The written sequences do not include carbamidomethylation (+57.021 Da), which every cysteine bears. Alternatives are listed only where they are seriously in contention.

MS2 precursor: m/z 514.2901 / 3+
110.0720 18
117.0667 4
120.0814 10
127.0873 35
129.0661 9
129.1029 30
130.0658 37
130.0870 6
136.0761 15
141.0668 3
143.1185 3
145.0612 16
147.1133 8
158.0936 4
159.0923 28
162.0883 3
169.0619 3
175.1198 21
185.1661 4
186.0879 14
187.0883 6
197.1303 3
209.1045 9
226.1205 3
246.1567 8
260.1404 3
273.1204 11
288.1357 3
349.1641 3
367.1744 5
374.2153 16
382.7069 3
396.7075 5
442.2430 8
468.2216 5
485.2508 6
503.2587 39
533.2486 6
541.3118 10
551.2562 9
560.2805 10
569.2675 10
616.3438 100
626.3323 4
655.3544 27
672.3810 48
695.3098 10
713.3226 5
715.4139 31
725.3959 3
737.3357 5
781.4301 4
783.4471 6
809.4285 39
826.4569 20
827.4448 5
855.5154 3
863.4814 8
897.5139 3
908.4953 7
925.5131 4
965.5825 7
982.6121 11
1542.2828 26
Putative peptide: no confident match
Precursor neutral mass: 1539.848 Da

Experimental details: Species of origin: Enterobacter cloacae. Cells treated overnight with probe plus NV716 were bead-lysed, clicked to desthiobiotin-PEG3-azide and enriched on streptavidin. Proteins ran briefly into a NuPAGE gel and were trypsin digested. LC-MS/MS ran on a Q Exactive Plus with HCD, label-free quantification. Experimental condition: strain: ATCC 23355; material: cell lysate; extract: streptavidin enrichment of click-labelled proteins. The proteins were cleaved with trypsin. Which instrument? Q Exactive Plus. These are deconvoluted peaks, so an ion of higher charge, the precursor included, can appear at its 1+ m/z.